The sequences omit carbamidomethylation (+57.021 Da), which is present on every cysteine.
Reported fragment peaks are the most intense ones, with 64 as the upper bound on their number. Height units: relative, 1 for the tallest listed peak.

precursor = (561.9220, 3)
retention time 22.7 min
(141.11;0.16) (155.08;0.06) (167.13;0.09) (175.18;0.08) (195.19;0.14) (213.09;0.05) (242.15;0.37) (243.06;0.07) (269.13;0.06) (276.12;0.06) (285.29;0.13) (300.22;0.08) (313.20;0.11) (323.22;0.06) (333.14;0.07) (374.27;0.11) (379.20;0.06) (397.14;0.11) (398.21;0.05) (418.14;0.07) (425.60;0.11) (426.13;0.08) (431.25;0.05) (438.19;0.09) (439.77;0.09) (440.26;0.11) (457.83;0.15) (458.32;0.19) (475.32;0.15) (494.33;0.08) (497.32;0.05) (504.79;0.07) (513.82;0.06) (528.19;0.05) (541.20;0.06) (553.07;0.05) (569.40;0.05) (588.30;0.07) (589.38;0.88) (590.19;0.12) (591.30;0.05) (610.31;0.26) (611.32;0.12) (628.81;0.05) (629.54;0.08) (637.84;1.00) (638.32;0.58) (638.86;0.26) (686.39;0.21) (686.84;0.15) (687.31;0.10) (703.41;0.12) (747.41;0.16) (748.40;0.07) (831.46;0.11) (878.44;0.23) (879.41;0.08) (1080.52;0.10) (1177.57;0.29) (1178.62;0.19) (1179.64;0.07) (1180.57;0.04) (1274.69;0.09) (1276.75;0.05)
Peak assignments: 637.84 (y12++) | 589.38 (y11++) | 242.15 (b3) | 1177.57 (y11) | 610.31 (y6) | 878.44 (y8) | 686.39 (y13++) | 1178.62 (y11 iso1) | 747.41 (y7) | 611.32 (y6 iso1) | 313.20 (b4) | 425.60 (y12+++) | 374.27 (y7++) | 1080.52 (y10) | 439.77 (y8++) | 1274.69 (y12) | 879.41 (y8 iso1) | 629.54 (b14-H2O++ or y12-NH3++) | 175.18 (y1) | 748.40 (y7 iso1) | 628.81 (y12-H2O++) | 497.32 (y9++)
Likeliest peptide: SGPAPPPSDMHGGSYAR
Assignment confidence: 0.99
Theoretical neutral mass: 1682.7471 Da
Precursor error: -1.7 ppm
Source protein: Uncharacterized protein (CHLRE_13g569700v5, A0A2K3CZL3)
Protein positions: 697-713
Species: Chlamydomonas reinhardtii

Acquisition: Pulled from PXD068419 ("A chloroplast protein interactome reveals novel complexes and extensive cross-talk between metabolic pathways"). The biological source of the sample is Chlamydomonas reinhardtii. Affinity purification-mass spectrometry of Venus-3xFLAG-tagged chloroplast proteins in Chlamydomonas reinhardtii was used to map chloroplast protein-protein interactions. Each tagged bait line was purified twice from independently grown cultures, and co-purifying proteins were identified by LC-MS/MS. Conditions of this sample: material: cells; genotype: expressing Venus-3xFLAG-tagged chloroplast protein; treatment: anti-FLAG affinity purification; medium: TP medium, air bubbling, 150 umol photons m-2 s-1 light; extract: FLAG pull-down eluate, in-gel tryptic digest. The enzyme used for digestion was trypsin. MS/MS acquired on Orbitrap Fusion Lumos. Fragment tolerance: 0.5 m/z.